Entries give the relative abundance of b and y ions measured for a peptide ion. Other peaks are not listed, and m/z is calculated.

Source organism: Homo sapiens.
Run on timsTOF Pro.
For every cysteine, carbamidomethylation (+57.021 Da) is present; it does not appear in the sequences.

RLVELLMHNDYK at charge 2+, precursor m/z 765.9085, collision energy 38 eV
270.192 [327] [b2]
310.176 [672] [y2]
369.261 [432] [b3]
425.203 [384] [y3]
498.303 [394] [b4]
539.246 [797] [y4]
611.388 [951] [b5]
676.305 [797] [y5]
724.472 [941] [b6]
807.345 [442] [y6]
855.512 [999] [b7]
920.429 [96] [y7]
992.571 [423] [b8]
1033.514 [250] [y8]
1106.614 [336] [b9]
1162.556 [221] [y9]
1221.641 [451] [b10]

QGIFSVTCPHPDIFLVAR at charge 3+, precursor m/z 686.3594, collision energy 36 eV
299.171 [722] [b3]
458.309 [782] [y4]
465.774 [686] [y8++]
533.272 [457] [b5]
534.303 [566] [y9++]
564.269 [120] [b10++]
582.830 [806] [y10++]
605.377 [277] [y5]
662.845 [650] [y11++]
713.369 [650] [y12++]
718.461 [855] [y6]
762.903 [578] [y13++]
806.419 [602] [y14++]
833.488 [385] [y7]
879.953 [999] [y15++]
906.461 [397] [b16++]
930.541 [578] [y8]
965.006 [120] [y17++]
1067.600 [277] [y9]
1164.652 [144] [y10]

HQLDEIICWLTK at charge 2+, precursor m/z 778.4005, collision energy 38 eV
248.160 [141] [y2]
266.125 [729] [b2]
361.245 [540] [y3]
379.209 [846] [b3]
494.236 [576] [b4]
547.324 [540] [y4]
623.278 [317] [b5]
707.354 [517] [y5]
736.362 [999] [b6]
820.439 [270] [y6]
849.446 [681] [b7]
933.523 [529] [y7]
1009.477 [141] [b8]
1062.565 [129] [y8]
1177.592 [353] [y9]
1195.556 [470] [b9]
1290.676 [470] [y10]
1308.641 [329] [b10]
1409.688 [588] [b11]
1418.735 [282] [y11]

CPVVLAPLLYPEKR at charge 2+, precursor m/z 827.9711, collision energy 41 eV
303.214 [470] [y2]
357.159 [999] [b3]
456.228 [220] [b4]
529.309 [260] [y4]
569.312 [889] [b5]
640.349 [569] [b6]
692.373 [100] [y5]
805.457 [330] [y6]
850.486 [450] [b8]
1015.594 [230] [y8]
1086.631 [410] [y9]
1199.715 [440] [y10]
1298.783 [100] [y11]

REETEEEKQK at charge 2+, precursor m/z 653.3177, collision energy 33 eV
275.171 [354] [y2]
403.266 [999] [y3]
415.194 [559] [b3]
516.241 [967] [b4]
532.309 [425] [y4]
645.284 [920] [b5]
661.352 [763] [y5]
774.326 [802] [b6]
790.394 [661] [y6]
903.369 [173] [b7]
1031.464 [181] [b8]
1159.523 [87] [b9]

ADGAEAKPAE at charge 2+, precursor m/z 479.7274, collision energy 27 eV
244.093 [745] [b3]
315.130 [369] [b4]
316.150 [418] [y3]
444.173 [590] [b5]
444.245 [622] [y4]
515.210 [98] [b6]
515.282 [483] [y5]
643.305 [418] [b7]
644.325 [917] [y6]
715.362 [336] [y7]
740.357 [287] [b8]
772.384 [999] [y8]
811.394 [188] [b9]
887.411 [82] [y9]

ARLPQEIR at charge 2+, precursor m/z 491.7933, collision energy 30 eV
228.146 [293] [b2]
288.203 [547] [y2]
341.230 [175] [b3]
417.246 [395] [y3]
545.304 [134] [y4]
566.341 [302] [b5]
642.357 [999] [y5]
695.383 [557] [b6]
755.441 [356] [y6]
808.468 [350] [b7]

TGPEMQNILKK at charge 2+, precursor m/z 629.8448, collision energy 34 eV
388.292 [786] [y3]
501.376 [557] [y4]
743.477 [164] [y6]
758.314 [459] [b7]
871.398 [410] [b8]
874.518 [180] [y7]
1003.560 [164] [y8]
1100.613 [180] [y9]
1112.577 [999] [b10]